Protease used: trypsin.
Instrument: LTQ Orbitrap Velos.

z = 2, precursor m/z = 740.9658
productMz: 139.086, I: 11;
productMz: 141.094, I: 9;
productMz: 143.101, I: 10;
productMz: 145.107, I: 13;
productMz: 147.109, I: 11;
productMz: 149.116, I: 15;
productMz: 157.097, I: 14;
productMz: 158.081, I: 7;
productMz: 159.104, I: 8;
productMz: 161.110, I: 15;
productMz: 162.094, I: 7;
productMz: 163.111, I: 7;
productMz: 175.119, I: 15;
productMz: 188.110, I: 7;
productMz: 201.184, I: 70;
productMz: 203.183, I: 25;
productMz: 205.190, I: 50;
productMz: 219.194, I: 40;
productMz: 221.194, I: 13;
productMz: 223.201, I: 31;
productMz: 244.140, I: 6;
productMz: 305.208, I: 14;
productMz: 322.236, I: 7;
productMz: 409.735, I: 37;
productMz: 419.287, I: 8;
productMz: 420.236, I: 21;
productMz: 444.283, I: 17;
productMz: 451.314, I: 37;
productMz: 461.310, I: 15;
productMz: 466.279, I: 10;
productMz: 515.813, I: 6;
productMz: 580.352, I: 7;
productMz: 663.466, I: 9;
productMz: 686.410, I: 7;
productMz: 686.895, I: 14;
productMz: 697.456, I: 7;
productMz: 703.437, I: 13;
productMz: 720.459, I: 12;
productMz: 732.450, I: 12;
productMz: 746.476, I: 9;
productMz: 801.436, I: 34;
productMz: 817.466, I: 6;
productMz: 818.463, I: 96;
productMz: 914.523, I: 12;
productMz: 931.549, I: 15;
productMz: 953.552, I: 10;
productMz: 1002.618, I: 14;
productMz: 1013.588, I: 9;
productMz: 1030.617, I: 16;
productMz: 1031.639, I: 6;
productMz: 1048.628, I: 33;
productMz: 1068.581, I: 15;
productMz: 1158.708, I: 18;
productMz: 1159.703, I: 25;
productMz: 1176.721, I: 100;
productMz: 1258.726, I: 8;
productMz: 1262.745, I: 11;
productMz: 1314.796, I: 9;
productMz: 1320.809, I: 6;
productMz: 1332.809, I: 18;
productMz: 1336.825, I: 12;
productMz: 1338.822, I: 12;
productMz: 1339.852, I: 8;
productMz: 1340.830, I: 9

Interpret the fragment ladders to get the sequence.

Precursor m/z = 740.9658, charge = 2+, neutral mass = 1479.917 Da.

b fragments, read from the N-terminus, starting with one proton (1.007):
b1 461.310: +460.303 = R with the terminal +304.21
b3 703.437: +242.127 = maybe E + L/I; order not shown
b4 818.463: +115.026 = D
b5 931.549: +113.086 = L/I
b6 1030.617: +99.068 = V
Step from the last b ion to MH+ less water: 432.30 = K(+304.21)

Sequence with mass gaps: (itraq8)-R(242.127 Da)DLVK(itraq8). I and L are not distinguished.

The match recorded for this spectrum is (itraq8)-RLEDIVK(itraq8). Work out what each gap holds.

LE weighs 242.127, for the gap of 242.127.
Its calculated mass is 1479.923 Da, and the precursor gives 1479.917.

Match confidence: 95%
Peaks accounted for: b4+ (818.463), y1+ (451.314), b4++ (409.735), b4-NH3+ (801.436), b6+ (1030.617), b1+ (461.310), b5+ (931.549), y6-H2O+ (1002.618), b3+ (703.437), prec-NH3++ (732.450), b5-NH3+ (914.523), b5++ (466.279), b6-NH3+ (1013.588), y3+ (663.466), b3-NH3+ (686.410), b6++ (515.813)